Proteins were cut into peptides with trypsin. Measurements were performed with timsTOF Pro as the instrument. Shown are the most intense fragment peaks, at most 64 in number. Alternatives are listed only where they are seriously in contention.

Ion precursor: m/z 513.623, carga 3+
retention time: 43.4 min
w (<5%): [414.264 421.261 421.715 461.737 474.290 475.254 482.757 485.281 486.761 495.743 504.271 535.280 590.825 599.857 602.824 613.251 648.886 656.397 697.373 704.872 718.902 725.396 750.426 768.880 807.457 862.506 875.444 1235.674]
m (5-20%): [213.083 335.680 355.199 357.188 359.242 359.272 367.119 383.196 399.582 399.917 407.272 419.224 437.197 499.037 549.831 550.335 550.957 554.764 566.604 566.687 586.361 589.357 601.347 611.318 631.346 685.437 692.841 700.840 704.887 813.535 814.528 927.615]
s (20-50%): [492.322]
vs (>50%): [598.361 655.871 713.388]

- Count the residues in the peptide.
  14 residues long.

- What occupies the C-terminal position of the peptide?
  The residue is arginine (R).

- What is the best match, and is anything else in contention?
  IDDPDGLKVNIIAR
How sure: confident

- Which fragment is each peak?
  359.242	y3
407.272	y7^2
492.322	y9^2
549.831	y10^2
550.335	y10^2 M+1
586.361	y5
589.357	y11-H2O^2
590.825	b11^2
598.361	y11^2
613.251	b6
655.871	y12^2
685.437	y6
704.872	y13-NH3^2
713.388	y13^2
813.535	y7

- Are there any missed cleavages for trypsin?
  The number of missed sites is 1: after K8.